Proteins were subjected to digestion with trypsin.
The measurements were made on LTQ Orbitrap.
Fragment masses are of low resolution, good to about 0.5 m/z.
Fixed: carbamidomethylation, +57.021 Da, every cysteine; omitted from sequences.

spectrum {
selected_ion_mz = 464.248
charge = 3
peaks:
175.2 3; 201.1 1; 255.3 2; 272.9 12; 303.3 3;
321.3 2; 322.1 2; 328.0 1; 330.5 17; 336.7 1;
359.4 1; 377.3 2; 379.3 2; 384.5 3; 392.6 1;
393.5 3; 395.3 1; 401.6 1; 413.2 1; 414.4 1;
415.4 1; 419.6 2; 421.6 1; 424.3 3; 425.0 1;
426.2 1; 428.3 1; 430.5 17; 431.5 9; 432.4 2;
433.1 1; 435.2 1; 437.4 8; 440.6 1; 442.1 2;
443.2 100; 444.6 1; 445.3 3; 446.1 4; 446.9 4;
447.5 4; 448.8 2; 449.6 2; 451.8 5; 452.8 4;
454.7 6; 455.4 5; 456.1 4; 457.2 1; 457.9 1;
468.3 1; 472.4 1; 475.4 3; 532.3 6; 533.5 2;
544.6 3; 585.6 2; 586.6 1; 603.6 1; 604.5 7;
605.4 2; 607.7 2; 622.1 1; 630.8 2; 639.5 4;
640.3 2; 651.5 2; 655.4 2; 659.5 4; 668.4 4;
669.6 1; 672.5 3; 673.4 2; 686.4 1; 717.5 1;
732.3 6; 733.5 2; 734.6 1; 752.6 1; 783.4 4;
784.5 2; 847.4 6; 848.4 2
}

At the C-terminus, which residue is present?
Residue: arginine (R).

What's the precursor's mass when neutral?
Applying (m/z − 1.00728) × 3 yields 1389.722 Da.

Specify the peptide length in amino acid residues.
It has 11 residues.

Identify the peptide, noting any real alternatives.
LM[Oxidation]RDAEDLQKR
Match confidence: confident, 99%

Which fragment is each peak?
y1 at 175.2, y2 at 303.3, y4 2+ at 272.9, y5 at 659.5, y5 2+ at 330.5, y7 2+ at 430.5, y10 2+ at 639.5, b4 at 532.3, b6 at 732.3, b7 at 847.4, b7 2+ at 424.3, b6 M+1 at 733.5, b7 M+1 at 848.4